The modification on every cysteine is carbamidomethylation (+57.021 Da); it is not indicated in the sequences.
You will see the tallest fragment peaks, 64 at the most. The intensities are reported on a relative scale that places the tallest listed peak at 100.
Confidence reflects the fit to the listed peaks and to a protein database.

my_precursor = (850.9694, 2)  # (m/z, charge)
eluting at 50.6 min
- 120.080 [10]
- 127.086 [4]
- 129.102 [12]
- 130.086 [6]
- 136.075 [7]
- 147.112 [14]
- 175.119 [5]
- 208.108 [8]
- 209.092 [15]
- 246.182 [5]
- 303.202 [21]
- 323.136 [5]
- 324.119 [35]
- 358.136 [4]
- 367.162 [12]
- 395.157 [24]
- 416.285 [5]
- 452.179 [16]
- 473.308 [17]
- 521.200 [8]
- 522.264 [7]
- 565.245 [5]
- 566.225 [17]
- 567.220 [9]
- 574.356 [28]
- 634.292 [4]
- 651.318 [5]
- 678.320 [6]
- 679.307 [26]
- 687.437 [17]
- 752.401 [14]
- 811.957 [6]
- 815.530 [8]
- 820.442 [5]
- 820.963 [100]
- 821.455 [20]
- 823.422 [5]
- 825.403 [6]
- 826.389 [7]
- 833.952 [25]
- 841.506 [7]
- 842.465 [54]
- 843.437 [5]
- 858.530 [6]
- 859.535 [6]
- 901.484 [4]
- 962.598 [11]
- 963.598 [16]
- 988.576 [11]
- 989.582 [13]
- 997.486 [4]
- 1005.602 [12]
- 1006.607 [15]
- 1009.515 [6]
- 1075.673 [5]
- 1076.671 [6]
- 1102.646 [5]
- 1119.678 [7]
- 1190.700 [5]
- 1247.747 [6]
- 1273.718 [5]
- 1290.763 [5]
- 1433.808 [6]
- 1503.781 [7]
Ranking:
1. QPDAGNIFK(+43.01)ITGLGVK [0.90]
Mods: carbamylation on K9 | Elemental formula: C76H125N21O23 | Precursor mass error: -0.9 ppm | Explained intensity: 54% | Backbone bonds with an ion: 9 of 15 | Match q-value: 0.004 | Organism: Mus musculus | Neutral mass: 1699.924 Da | Order not shown by the fragments: Q1-I7
Assigned peaks: imm. F = 120.080; y1-H2O = 129.102; y1-NH3 = 130.086; y1 = 147.112; b2-H2O = 208.108; b2-NH3 = 209.092; y2 = 246.182; y3 = 303.202; b3-H2O = 323.136; b3-NH3 = 324.119; int(DAGN) = 358.136; b4-NH3 = 395.157; y4 = 416.285; b5-NH3 = 452.179; y5 = 473.308; b6-H2O = 565.245; b6-NH3 = 566.225; y6 = 574.356; b7-H2O = 678.320; b7-NH3 = 679.307; y7 = 687.437; y8-NH3 = 841.506; prec-NH3(2+) = 842.465; y8 = 858.530; y8+i = 859.535; y9-NH3 = 988.576; y9-NH3+i = 989.582; b9-NH3 = 997.486; y9 = 1005.602; y9+i = 1006.607

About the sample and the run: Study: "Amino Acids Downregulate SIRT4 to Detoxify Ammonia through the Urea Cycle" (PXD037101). Source organism: Mus musculus. Recorded for this sample: material: liver; extract: carbamyl-lysine peptide immunoenrichment. The proteins had been digested by trypsin. Acquisition: HCD on Orbitrap Fusion Lumos.